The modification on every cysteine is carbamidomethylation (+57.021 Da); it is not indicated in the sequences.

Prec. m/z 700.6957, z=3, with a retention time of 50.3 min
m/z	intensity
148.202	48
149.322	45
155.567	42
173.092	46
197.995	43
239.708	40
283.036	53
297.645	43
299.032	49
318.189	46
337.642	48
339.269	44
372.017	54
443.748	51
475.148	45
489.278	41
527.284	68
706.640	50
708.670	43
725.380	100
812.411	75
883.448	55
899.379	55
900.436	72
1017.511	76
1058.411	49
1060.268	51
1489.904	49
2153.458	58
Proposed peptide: TARPFGGGSSVVTASPTPDAPK
Confidence: 0.90
Mods: none; Elemental formula: C91H146N26O31; Precursor error: +0.3 ppm; Cleavages seen: 6 of 21; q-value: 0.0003; From protein: PDZ and LIM domain 5b (PDLIM5, A0A671XU18); Location: 130-151; Residues whose order the peaks leave open: T1-A2, R3-V11, V12-T13, P16-T17, P18-K22
Matched peaks: 173.092 (b2), 527.284 (y5), 725.380 (y7), 812.411 (y8), 883.448 (y9), 900.436 (b10-H2O), 1017.511 (b11)

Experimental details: Taxon: Sparus aurata. enzyme=trypsin. Recorded on Q Exactive.